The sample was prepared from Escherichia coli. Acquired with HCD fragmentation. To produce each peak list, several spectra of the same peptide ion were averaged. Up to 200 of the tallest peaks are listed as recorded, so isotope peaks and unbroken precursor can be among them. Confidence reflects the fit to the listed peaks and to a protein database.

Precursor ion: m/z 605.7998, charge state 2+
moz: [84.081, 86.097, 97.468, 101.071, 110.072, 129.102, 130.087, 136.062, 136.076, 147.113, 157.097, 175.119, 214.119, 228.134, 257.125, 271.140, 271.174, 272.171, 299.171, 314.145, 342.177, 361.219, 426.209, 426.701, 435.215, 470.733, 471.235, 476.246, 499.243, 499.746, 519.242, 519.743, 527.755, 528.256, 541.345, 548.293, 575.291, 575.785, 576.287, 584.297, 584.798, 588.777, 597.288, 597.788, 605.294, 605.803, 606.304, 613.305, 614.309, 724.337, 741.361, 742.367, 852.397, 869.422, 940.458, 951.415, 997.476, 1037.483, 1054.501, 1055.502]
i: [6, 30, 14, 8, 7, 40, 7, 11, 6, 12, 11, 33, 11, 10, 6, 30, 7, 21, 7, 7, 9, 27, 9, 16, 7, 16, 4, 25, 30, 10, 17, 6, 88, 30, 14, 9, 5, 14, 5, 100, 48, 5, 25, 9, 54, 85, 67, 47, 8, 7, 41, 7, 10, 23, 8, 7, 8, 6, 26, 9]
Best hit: [Carbamyl]-LGGAQQHDSVR - very high
Taxon: Escherichia coli
Ion assignments:
86.097	imm(L/I)
101.071	imm(Q)
110.072	imm(H)
129.102	a1
157.097	b1
175.119	y1
214.119	b2
257.125	int. QQ
271.140	b3
314.145	int. GGAQ
342.177	b4
361.219	y3
426.209	y7-H2O++
426.701	y7-NH3++
435.215	y7++
470.733	y8++
471.235	y8++ 13C
476.246	y4
499.243	y9++
499.746	y9++ 13C
519.242	y10-NH3++
519.743	y10-NH3++ 13C
527.755	y10++
528.256	y10++ 13C
597.288	precursor-NH3++
597.788	precursor-NH3++ 13C
605.803	precursor++
606.304	precursor++ 13C
613.305	y5
614.309	y5 13C
724.337	y6-NH3
741.361	y6
742.367	y6 13C
852.397	y7-NH3
869.422	y7
940.458	y8
997.476	y9
1037.483	y10-NH3
1054.501	y10
1055.502	y10 13C